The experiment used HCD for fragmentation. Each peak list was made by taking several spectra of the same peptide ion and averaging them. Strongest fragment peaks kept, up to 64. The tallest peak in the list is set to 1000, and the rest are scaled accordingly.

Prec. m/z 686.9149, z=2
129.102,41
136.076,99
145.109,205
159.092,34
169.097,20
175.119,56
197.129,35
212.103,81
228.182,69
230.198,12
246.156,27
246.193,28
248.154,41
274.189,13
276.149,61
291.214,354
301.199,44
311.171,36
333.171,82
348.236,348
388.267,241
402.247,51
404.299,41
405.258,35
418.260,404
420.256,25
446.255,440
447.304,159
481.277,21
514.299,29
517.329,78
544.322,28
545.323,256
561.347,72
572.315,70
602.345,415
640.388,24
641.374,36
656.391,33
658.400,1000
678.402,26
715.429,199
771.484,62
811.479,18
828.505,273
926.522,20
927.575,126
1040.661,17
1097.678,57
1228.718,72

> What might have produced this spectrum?
(+144.10)-MGLVGLPNVGK(+144.10), 99%

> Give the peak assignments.
145.11 cleaved tag; 212.10 PN internal; 248.15 a1; 274.19 y1-17; 276.15 b1; 291.21 y1; 311.17 PNV internal; 333.17 b2; 348.24 y2; 418.26 a3; 446.26 b3; 447.30 y3; 517.33 a4; 544.32 y4-17; 545.32 b4; 561.35 y4; 602.35 b5; 641.37 y5-17; 658.40 y5; 678.40 parent-17^2; 715.43 b6; 771.48 y6; 811.48 y7-17; 828.51 y7; 926.52 b8; 927.58 y8; 1040.66 y9; 1097.68 y10

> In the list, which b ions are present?
b1, b2, b3, b4, b5, b6 and b8.

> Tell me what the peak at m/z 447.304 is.
mz=447.304; ion=y3; description=the last 3 residues (VGK), charge 1+